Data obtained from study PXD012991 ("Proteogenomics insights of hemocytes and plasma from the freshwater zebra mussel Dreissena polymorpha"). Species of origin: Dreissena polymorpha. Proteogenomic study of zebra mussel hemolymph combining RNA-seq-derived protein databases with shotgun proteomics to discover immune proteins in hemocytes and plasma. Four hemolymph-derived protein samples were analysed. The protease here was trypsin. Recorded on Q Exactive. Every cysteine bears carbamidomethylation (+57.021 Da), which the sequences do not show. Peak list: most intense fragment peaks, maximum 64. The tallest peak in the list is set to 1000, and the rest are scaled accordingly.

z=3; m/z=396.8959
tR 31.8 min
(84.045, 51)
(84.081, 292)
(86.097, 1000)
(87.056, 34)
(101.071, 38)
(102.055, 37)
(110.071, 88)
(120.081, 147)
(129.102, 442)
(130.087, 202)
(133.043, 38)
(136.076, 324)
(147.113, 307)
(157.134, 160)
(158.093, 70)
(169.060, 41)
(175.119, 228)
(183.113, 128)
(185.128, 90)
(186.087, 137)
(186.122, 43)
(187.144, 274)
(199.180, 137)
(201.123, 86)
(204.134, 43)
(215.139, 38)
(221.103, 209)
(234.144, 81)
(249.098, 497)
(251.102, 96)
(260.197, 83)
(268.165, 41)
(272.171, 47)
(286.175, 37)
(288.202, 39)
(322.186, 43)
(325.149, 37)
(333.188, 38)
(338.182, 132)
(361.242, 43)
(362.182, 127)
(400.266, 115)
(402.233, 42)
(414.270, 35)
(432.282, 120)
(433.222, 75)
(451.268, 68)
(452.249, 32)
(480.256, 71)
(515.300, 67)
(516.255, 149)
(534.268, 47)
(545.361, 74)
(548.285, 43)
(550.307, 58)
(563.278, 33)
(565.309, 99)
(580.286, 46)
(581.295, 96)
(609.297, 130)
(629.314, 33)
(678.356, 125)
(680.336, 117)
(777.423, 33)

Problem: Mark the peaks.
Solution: y1 = 175.119; y2 = 272.171; y3 = 400.266; y5 = 678.356; y6 = 777.423; y1-NH3 = 158.093; a2 = 199.180; K-NH3 immonium = 84.081; L/I immonium = 86.097; N immonium = 87.056; Y immonium = 136.076

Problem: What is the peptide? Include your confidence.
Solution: LIANVYDKPR
Certainty: 0.99

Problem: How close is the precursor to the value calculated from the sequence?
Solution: A theoretical m/z of 396.8960 puts the error at -0.3 ppm.

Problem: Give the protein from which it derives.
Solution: Uncharacterized protein (DPMN_191617, A0A9D3Y5I0), residues 335 to 344.

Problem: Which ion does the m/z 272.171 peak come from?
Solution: Assignment for m/z 272.171: y2, i.e. the last 2 residues (PR), charge 1+.

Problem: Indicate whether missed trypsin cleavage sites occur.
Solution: None present.